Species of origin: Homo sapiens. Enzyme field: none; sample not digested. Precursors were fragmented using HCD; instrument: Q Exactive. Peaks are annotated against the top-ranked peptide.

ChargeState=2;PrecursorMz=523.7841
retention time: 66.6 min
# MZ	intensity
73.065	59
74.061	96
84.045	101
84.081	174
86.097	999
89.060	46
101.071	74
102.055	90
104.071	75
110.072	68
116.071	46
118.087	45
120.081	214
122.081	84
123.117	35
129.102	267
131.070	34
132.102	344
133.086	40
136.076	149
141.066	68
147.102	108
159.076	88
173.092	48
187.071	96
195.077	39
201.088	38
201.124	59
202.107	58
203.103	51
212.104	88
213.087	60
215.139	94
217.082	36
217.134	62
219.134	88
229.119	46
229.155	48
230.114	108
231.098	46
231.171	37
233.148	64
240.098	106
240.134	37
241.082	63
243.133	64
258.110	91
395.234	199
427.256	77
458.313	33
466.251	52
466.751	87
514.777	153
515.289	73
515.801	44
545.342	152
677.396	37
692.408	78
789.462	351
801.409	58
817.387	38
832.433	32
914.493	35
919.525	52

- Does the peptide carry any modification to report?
  No, nothing to report.

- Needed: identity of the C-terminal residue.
  It is leucine or isoleucine (L/I).

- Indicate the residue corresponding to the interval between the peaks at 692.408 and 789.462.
  They sit 97.054 apart, and that matches proline (P) (residue mass 97.053).

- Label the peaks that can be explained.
  84.045: Imm-E-H2O, 86.097: Imm-L/I, 101.071: a1, 102.055: Imm-E, 120.081: Imm-F, 132.102: y1, 141.066: int(SA-H2O), 159.076: int(SA), 230.114: a2, 231.171: y2, 240.098: b2-H2O, 241.082: b2-NH3, 258.110: b2, 395.234: y7^2, 458.313: y4, 514.777: precursor-H2O^2, 545.342: y5, 692.408: y6, 789.462: y7

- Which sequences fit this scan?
  QEPFSARVL
ID confidence: 99%

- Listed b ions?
  b2.

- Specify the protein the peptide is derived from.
  Sterol O-acyltransferase 1 (SOAT1, P35610), residues 354 to 362.

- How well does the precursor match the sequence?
  -1.9 ppm, based on a calculated m/z of 523.7851.